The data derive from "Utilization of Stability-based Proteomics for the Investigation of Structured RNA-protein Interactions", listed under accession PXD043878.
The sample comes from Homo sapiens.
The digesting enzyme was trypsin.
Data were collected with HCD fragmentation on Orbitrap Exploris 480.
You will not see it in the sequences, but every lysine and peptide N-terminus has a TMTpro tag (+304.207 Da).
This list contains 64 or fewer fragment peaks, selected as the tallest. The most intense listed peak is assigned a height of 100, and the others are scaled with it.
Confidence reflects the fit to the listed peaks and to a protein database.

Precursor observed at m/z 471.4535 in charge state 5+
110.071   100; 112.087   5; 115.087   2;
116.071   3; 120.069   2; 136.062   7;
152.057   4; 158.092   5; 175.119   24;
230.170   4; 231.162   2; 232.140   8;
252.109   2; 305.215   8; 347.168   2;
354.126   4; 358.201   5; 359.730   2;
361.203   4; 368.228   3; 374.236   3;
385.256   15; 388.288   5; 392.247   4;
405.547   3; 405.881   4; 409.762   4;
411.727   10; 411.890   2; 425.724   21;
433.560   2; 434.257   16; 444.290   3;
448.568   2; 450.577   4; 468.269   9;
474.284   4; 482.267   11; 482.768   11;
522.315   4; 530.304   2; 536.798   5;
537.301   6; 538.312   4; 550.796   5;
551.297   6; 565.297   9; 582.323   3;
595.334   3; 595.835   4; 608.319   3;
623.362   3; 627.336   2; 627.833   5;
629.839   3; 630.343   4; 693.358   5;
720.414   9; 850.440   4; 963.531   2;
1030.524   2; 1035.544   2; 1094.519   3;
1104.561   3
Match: RMEELHNQEM[Oxidation]QKR
Match confidence: firm, 99%
Next best: n/a
Mods: oxidation on M10
Molecular formula: C85[13C]14H167N27[15N]4O30S2
Precursor mass error: +1.0 ppm
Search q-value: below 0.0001
Source protein: Splicing factor, proline- and glutamine-rich (SFPQ, P23246)
Protein's organism: Homo sapiens
Neutral mass: 2352.231 Da
Stretches of unproven order: M2-E3, Q8-K12
Fragment assignments: 110.071 = imm H, 112.087 = imm R-NH3, 158.092 = y1-NH3, 175.119 = y1, 231.162 = b1++, 252.109 = internal HN, 305.215 = tag ion, 359.730 = y3-NH3++, 361.203 = b3++, 405.547 = b7+++, 425.724 = b4++, 482.267 = b5++, 482.768 = b5++ 13C, 550.796 = b6++, 551.297 = b6++ 13C, 595.334 = y7-CH4SO++, 595.835 = y7-CH4SO++ 13C, 627.336 = y7++, 850.440 = b4, 963.531 = b5